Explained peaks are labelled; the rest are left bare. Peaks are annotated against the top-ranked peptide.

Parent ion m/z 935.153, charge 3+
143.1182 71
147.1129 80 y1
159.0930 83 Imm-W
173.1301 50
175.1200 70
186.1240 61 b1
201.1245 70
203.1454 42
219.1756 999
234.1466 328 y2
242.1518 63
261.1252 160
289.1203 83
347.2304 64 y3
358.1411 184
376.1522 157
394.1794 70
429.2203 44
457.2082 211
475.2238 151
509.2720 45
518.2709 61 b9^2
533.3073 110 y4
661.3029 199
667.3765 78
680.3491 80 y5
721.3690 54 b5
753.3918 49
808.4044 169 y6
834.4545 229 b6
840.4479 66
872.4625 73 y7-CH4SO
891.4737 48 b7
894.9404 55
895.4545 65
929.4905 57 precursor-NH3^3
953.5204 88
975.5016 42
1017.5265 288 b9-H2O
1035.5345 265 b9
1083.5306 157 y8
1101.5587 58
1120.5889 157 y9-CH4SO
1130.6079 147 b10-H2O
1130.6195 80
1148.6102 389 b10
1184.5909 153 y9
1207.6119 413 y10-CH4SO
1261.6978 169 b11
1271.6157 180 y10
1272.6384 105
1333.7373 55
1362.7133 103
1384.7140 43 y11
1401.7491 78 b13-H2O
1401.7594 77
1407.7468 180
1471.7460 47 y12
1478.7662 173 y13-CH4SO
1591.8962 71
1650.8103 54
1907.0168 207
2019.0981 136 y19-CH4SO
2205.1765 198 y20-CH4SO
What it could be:
#1 (+57.02)-KYSVWIGGSILASLSTFQQM(+15.99)WISK (prob. 0.70)
#2 K(+57.02)YSVWIGGSILASLSTFQQM(+15.99)WISK (prob. 0.15)
Localization is not certain.
Neutral mass: 2802.437 Da

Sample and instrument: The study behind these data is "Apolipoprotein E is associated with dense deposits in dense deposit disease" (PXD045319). Species sampled: Homo sapiens. Recorded for this sample: material: laser-microdissected glomeruli (FFPE kidney biopsy); clinical group: C3 glomerulonephritis. Enzyme: trypsin.